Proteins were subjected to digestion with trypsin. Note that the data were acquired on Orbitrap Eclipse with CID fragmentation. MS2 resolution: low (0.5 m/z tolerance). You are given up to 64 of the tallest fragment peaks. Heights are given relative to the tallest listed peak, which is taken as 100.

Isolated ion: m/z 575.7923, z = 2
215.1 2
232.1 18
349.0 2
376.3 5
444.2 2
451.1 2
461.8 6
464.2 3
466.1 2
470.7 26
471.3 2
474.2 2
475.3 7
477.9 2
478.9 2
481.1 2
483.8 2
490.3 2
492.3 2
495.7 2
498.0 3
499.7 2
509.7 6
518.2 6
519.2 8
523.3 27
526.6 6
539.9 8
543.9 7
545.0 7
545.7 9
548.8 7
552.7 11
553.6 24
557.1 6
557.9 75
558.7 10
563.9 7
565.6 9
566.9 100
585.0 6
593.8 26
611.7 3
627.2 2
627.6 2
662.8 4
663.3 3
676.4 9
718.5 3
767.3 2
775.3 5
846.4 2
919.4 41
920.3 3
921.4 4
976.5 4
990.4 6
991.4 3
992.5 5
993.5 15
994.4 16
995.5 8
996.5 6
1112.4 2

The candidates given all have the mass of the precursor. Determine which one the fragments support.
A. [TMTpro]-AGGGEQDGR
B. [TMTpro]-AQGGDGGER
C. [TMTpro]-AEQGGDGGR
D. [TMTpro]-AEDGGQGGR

Best fit: A

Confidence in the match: firm
Identified fragments: 232.1 y2, 475.3 y4, 718.5 y7, 775.3 y8, 376.3 b1, 490.3 b3, 676.4 b5, 919.4 b7, 976.5 b8, 566.9 precursor-H2O(2+), 920.3 b7+i